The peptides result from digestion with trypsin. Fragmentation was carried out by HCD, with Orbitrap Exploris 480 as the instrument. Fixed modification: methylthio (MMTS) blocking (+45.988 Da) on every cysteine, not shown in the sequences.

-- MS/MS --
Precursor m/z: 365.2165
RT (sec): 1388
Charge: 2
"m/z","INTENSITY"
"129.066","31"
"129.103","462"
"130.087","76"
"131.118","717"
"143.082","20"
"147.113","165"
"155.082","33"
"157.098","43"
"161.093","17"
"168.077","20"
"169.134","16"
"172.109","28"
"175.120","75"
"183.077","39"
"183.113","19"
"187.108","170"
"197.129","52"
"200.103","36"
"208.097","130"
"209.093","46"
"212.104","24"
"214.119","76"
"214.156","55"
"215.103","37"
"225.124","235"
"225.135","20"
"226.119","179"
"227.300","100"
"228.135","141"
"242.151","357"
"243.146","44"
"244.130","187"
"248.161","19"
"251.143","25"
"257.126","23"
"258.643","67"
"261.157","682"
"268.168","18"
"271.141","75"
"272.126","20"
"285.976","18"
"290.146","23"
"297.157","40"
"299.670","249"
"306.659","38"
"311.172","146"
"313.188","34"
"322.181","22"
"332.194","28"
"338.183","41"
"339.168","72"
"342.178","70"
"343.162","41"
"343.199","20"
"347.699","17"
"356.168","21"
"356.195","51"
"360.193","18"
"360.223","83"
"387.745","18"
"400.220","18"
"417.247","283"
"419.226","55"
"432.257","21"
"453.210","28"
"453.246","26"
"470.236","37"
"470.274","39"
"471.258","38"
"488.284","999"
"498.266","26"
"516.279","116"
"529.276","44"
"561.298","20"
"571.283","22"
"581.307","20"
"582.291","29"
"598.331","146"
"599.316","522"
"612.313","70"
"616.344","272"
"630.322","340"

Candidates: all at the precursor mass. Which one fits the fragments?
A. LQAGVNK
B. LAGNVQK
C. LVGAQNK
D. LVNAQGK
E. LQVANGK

Candidate A: LQAGVNK. Matches (b and y ions) = 8 for A, 5 for B, 3 for C, 3 for D and 4 for E.

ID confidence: 99%
Ions assigned:
147.113  y1
261.157  y2
360.223  y3
417.247  y4
488.284  y5
616.344  y6
242.151  b2
313.188  b3
129.103  y1-H2O
130.087  y1-NH3
243.146  y2-H2O
244.130  y2-NH3
343.199  y3-NH3
400.220  y4-NH3
471.258  y5-NH3
599.316  y6-NH3
225.124  b2-NH3
214.156  a2
129.066  int(AG)
157.098  int(GV)
172.109  int(QA-CO)
200.103  int(QA)
214.119  int(VN)
228.135  int(AGV)
257.126  int(QAG)
271.141  int(GVN)
342.178  int(AGVN)
356.195  int(QAGV)